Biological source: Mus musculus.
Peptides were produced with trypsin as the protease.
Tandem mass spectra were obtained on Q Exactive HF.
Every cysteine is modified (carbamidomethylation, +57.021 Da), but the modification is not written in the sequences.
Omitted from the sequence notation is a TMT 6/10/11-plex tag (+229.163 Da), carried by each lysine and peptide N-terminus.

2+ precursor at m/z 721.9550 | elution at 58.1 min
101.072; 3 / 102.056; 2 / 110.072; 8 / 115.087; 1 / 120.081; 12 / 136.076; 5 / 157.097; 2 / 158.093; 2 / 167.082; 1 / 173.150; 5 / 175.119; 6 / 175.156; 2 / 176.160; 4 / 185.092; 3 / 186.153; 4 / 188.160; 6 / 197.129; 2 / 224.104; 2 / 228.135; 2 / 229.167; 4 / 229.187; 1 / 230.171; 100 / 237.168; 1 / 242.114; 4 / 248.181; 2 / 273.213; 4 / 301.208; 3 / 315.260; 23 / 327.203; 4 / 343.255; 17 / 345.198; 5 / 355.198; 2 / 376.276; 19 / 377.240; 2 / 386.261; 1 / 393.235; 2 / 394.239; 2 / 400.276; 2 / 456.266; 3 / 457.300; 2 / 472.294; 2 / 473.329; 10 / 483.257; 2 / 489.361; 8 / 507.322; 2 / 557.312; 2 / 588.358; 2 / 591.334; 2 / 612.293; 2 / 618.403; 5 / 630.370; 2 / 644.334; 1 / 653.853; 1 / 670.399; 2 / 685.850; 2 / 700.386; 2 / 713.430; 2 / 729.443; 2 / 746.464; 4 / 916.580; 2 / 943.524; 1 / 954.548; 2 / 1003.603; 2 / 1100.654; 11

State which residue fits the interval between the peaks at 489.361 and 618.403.
The interval measures 129.042 and matches glutamate (E), residue mass 129.043.

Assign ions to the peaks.
376.276 is y1 +K | 489.361 is y2 +L | 618.403 is y3 +E | 746.464 is y4 +Q | 1003.603 is y7 +SGL | 1100.654 is y8 +P | 343.255 is b1 +I | 954.548 is b7 | 729.443 is y4-NH3 | 315.260 is a1 | 224.104 is int(PSG-H2O) | 242.114 is int(PSG) | 355.198 is int(PSGL) | 483.257 is int(PSGLQ) | 101.072 is Imm-Q | 102.056 is Imm-E | 230.171 is tag ion

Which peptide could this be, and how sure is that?
IPSGLQELK
Conf.: near certain, 99%

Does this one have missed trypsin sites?
None present.

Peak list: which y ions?
y1, y2, y3, y4, y7 and y8.